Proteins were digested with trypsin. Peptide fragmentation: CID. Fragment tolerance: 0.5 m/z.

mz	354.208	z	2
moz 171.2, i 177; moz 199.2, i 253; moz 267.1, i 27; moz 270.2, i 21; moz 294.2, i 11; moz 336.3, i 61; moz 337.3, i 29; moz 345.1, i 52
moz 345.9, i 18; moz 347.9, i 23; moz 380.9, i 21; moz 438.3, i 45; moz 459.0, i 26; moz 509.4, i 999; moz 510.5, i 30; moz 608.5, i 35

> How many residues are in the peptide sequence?
It contains 7 residues.

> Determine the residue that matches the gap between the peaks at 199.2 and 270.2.
Observed 71.0, residue mass 71.0, matched to alanine (A).

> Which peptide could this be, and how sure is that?
#1 VVAGSFK, 99%

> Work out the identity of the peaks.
{"171.2": "a2", "199.2": "b2", "270.2": "b3", "294.2": "y2", "438.3": "y4", "509.4": "y5", "510.5": "y5 isotope", "608.5": "y6"}

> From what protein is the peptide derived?
Alanine--tRNA ligase (alaS, A0A1M5ZIY5, Butyrivibrio fibrisolvens), residues 544 to 550.